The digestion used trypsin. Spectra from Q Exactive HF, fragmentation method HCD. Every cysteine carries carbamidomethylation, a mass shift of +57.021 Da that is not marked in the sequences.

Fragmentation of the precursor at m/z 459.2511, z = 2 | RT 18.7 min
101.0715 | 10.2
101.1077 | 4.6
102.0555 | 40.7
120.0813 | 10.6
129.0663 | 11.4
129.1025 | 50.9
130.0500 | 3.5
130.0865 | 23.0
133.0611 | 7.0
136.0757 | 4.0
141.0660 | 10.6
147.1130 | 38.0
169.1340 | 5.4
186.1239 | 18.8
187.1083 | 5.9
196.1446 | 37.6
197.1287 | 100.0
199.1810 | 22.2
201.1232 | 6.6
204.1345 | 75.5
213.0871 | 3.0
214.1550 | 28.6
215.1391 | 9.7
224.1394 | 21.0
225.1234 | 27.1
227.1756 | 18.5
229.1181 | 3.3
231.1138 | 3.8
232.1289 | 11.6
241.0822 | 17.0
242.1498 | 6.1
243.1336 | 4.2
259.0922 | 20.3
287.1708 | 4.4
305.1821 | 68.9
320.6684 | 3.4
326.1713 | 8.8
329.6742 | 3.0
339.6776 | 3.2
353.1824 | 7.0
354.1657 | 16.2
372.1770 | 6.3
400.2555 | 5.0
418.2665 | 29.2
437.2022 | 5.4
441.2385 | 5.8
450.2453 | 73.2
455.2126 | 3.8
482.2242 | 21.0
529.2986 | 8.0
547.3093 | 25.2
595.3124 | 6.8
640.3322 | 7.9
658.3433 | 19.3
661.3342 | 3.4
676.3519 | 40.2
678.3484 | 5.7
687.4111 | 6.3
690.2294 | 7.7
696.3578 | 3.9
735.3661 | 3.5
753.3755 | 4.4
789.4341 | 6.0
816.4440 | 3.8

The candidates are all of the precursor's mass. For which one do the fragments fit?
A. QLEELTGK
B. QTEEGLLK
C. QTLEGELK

A fits best. Per candidate, the matched b and y ions number 8 for A, 2 for B and 2 for C.

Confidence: 0.99
Peak annotations: y1 = 147.1130, y2 = 204.1345, y3 = 305.1821, y4 = 418.2665, y5 = 547.3093, y6 = 676.3519, y7 = 789.4341, b2 = 242.1498, y1-H2O = 129.1025, y1-NH3 = 130.0865, y2-H2O = 186.1239, y2-NH3 = 187.1083, y3-H2O = 287.1708, y4-H2O = 400.2555, y4-NH3²⁺ = 201.1232, y5-H2O = 529.2986, y6-H2O = 658.3433, y6-H2O²⁺ = 329.6742, b2-H2O = 224.1394, b2-NH3 = 225.1234, b3-H2O = 353.1824, b3-NH3 = 354.1657, b4-H2O = 482.2242, b5-H2O = 595.3124, b6-H2O = 696.3578, b7-H2O = 753.3755, a1 = 101.0715, a2 = 214.1550, precursor-H2O²⁺ = 450.2453, int LT-H2O = 197.1287, int LT = 215.1391, int EE-H2O = 241.0822, int LE = 243.1336, int EE = 259.0922, int LEE = 372.1770, imm. K = 101.1077, imm. E = 102.0555